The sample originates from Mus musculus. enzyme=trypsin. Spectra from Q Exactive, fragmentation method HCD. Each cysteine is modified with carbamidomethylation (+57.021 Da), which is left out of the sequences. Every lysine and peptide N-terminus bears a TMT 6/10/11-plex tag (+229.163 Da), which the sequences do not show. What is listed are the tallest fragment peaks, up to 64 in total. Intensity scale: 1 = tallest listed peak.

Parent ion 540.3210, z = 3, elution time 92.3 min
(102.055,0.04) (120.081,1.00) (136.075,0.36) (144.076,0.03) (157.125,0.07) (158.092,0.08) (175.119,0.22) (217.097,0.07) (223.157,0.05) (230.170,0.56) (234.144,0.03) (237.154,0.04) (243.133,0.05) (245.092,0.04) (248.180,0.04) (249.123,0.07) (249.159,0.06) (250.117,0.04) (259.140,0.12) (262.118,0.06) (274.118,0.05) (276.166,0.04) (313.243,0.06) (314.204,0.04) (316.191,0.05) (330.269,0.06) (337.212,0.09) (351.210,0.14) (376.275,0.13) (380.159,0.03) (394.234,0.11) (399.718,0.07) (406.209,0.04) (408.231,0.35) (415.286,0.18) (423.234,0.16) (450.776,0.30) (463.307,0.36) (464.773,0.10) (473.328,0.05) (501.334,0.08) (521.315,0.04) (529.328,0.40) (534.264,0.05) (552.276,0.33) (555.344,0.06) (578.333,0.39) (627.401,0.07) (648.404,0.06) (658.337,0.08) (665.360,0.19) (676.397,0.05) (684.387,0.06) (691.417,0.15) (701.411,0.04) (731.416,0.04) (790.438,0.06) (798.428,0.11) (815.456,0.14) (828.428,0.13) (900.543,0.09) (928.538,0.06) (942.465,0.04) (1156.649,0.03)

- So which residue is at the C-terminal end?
  It is lysine (K).

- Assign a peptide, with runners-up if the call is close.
  RSVENLLDSK (prob. 0.99)

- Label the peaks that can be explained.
  102.055 (imm(E)), 230.170 (cleaved tag), 237.154 (b2(2+)), 351.210 (b4(2+)), 376.275 (y1), 399.718 (b5-NH3(2+)), 408.231 (b5(2+)), 463.307 (y2), 464.773 (b6(2+)), 521.315 (b7(2+)), 555.344 (b3-NH3), 578.333 (y3), 684.387 (b4-NH3), 691.417 (y4), 701.411 (b4), 798.428 (b5-NH3), 815.456 (b5), 900.543 (a6), 928.538 (b6), 1156.649 (b8)

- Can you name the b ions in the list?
  b2, b4, b5, b6, b7 and b8.